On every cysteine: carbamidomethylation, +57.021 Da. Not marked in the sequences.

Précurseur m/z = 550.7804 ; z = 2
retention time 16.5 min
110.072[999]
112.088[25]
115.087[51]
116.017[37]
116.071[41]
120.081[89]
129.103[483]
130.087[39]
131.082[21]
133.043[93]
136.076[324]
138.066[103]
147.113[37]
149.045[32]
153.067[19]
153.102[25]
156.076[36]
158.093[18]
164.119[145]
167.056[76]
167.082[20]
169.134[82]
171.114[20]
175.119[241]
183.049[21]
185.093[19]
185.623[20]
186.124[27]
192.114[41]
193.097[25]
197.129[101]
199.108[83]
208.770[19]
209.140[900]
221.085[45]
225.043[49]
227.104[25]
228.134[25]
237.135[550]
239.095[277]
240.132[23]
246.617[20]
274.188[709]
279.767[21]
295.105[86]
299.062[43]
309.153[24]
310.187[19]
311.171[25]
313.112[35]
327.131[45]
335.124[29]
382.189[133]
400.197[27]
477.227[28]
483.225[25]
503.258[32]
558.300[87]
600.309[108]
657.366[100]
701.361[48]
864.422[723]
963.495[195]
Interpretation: HVYTPNDVR
Probability: 99%
Close rivals: none found
Modified residues: none | Calculated monoisotopic mass: 1099.5411 Da | Precursor error: +4.7 ppm | Explained intensity: 66% | Bond coverage: 7 of 8 | Organism: Homo sapiens | Observed mass: 1099.546 Da | Order not fixed by the main ion series: N6-D7
Peak assignments:
110.07	immonium H
112.09	immonium R-NH3
136.08	immonium Y
158.09	y1-NH3
171.11	int(TP-CO)
175.12	y1
199.11	int(TP)
209.14	a2
237.14	b2
274.19	y2
327.13	int(PND)
382.19	b3-H2O
400.20	b3
503.26	y4
600.31	y5
701.36	y6
864.42	y7
963.50	y8

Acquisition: Species sampled: Homo sapiens. Sample details: material: urine; clinical group: healthy; extract: protein fraction (ultrafiltration retentate, digested); fraction: fraction 7-9; method: LC-MS/MS, Q Exactive. Fragment ions were generated by HCD.